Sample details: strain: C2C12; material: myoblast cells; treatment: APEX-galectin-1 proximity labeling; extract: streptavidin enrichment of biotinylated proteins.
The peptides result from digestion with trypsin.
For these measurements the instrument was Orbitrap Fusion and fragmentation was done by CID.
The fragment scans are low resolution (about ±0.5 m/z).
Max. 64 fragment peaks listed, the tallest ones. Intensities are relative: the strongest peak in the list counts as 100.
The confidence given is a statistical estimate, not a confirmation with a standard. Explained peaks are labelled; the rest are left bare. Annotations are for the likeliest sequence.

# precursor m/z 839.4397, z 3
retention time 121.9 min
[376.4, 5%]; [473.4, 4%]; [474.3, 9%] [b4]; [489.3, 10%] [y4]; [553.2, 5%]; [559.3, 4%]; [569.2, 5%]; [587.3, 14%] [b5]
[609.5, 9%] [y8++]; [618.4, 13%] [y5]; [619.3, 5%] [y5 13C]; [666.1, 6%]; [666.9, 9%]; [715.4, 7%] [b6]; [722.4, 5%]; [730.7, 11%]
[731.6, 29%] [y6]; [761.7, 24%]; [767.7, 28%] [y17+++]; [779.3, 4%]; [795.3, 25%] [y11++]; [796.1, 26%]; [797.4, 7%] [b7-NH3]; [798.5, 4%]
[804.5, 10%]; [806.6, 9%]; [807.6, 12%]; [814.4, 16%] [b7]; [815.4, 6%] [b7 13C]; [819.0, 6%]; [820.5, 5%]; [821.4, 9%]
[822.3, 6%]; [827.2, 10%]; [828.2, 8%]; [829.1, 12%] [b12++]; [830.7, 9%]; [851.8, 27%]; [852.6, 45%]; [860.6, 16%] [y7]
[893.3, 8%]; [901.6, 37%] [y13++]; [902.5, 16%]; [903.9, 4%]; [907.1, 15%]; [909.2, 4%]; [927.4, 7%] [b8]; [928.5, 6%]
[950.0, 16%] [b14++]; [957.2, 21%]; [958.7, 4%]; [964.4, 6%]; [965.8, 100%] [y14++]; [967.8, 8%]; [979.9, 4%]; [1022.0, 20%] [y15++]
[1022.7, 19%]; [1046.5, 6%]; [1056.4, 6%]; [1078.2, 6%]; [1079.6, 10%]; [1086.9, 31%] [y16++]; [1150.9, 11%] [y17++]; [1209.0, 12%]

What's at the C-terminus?
Arginine, i.e. R.

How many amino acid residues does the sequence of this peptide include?
The peptide has 19 residues.

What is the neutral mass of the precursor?
It is 2515.297 Da, since (m/z − 1.00728) × 3 gives that value.

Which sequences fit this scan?
TDQEIQVLEENK(tmt)ELENSLR (99%)